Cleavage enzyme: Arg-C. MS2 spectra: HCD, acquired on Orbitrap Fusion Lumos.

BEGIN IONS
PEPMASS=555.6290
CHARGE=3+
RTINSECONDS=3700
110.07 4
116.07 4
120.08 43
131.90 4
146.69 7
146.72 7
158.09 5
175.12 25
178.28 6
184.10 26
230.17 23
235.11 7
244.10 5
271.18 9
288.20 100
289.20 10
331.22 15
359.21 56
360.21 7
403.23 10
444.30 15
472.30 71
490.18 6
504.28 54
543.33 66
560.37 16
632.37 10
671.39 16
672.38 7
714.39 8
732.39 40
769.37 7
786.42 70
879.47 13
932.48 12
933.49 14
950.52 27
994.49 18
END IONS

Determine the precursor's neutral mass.
The calculation (m/z − 1.00728) × 3 returns 1663.865 Da.

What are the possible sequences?
[TMT6plex]-EIAQDFK[Succinyl]TDLR [0.90]

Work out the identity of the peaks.
mz,ion
288.20,y2
472.30,b2
786.42,b5
543.33,b3
359.21,b1
504.28,y4
120.08,imm. F
732.39,y5
175.12,y1
230.17,cleaved tag
994.49,y7
671.39,b4
444.30,a2
331.22,a1
933.49,b6
879.47,y6
403.23,y3
271.18,y2-NH3
714.39,y5-H2O
158.09,y1-NH3